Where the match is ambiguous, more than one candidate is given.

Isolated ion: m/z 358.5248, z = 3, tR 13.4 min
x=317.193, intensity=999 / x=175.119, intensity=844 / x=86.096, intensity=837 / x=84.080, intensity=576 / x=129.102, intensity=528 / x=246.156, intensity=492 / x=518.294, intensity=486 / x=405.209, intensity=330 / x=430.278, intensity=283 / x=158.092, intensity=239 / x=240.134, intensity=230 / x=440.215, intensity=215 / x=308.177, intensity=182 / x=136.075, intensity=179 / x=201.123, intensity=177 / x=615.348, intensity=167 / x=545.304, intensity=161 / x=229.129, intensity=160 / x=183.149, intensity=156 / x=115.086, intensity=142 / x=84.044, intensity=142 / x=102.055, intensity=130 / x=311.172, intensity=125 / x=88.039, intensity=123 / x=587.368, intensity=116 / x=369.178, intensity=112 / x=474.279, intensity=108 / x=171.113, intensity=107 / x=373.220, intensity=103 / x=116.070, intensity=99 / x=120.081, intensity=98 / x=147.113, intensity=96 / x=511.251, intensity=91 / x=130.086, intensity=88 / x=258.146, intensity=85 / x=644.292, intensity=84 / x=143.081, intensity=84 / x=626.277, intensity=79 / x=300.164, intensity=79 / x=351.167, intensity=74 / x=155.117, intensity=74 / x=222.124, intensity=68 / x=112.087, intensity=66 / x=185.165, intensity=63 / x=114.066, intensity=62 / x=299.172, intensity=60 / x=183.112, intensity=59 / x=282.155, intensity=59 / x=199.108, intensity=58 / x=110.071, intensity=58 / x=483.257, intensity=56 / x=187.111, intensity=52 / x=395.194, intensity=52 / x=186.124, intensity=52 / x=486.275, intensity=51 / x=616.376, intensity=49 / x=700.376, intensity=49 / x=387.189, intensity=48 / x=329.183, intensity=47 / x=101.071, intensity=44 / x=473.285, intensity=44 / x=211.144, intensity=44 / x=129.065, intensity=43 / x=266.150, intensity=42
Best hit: EKEAADLAAR
Assignment confidence: very strong
Modifications: none | Elemental formula: C44H76N14O17 | Calculated mass: 1072.5513 Da | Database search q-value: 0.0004 | Protein match: Transmembrane protein (TGME49_313080, A0A125YIQ9) | Taxon: Toxoplasma gondii | Observed mass: 1072.553 Da | Order not fixed by the main ion series: E1-K2
Identified fragments: immonium E-H2O = 84.044; immonium K-NH3 = 84.080; immonium L/I = 86.096; immonium D = 88.039; a1 = 102.055; immonium R-NH3 = 112.087; AA-CO internal = 115.086; AA internal = 143.081; y1-NH3 = 158.092; y1 = 175.119; y2-NH3 = 229.129; b2-H2O = 240.134; y2 = 246.156; b2 = 258.146; y3-NH3 = 300.164; KEA-H2O internal = 311.172; y3 = 317.193; KEA internal = 329.183; b3-H2O = 369.178; b3 = 387.189; y4 = 430.278; b4-H2O = 440.215; b5-H2O = 511.251; y5 = 545.304; b6-H2O = 626.277; b6 = 644.292

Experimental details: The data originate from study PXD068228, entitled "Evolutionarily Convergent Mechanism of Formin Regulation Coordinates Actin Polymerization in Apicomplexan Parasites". This one is from Toxoplasma gondii ME49. Enzyme: trypsin. Instrument for these spectra: Orbitrap Eclipse.